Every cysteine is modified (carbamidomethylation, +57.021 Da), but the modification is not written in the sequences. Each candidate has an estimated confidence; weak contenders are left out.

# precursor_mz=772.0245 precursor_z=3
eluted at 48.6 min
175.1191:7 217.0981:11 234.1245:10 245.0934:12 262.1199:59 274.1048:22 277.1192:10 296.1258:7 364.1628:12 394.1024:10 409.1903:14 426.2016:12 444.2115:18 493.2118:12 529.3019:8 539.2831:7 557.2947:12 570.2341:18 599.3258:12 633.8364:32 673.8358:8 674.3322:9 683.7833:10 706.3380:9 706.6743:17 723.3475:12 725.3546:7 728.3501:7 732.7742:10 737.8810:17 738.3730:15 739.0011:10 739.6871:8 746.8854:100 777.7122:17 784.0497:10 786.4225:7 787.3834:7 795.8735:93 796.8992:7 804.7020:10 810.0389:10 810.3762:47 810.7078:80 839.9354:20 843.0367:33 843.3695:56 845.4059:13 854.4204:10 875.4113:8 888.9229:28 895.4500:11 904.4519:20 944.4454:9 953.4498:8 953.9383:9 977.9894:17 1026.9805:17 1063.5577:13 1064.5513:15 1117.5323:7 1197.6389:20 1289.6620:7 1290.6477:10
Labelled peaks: {"234.1245": "a(2)", "245.0934": "b(2)-NH3", "262.1199": "b(2)", "277.1192": "int(FE)", "394.1024": "int(PES[+79.9663])", "409.1903": "b(3)", "599.3258": "y(11)^2", "633.8364": "y(12)-H3PO4^2", "746.8854": "y(14)-H3PO4^2", "786.4225": "y(7)", "795.8735": "y(14)^2", "839.9354": "y(16)-H3PO4^2", "845.4059": "y(15)^2", "888.9229": "y(16)^2", "904.4519": "y(17)-H3PO4^2", "944.4454": "y(17)-H2O^2", "953.4498": "y(17)^2", "977.9894": "y(18)-H3PO4^2", "1026.9805": "y(18)^2", "1197.6389": "y(11)"}
Best hit: FNFESVPES[+79.9663]PGEKGHFANLK (90%)
Modified residues: phosphorylation on S9
Calculated mass: 2313.0467 Da
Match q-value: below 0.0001
Protein match: Trafficking protein particle complex subunit 9 (Trappc9, Q3U0M1)
Position in protein: 945-964
Taxon: Mus musculus
Measured neutral mass: 2313.052 Da

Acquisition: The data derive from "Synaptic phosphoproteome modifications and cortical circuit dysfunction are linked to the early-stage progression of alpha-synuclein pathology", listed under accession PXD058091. The sample was taken from Mus musculus. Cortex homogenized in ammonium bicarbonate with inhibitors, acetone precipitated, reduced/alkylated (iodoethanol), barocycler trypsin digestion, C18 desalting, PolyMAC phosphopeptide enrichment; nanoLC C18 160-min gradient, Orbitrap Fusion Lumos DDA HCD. The protease here was trypsin. The instrument in this experiment was Orbitrap Fusion Lumos; ions were fragmented by HCD.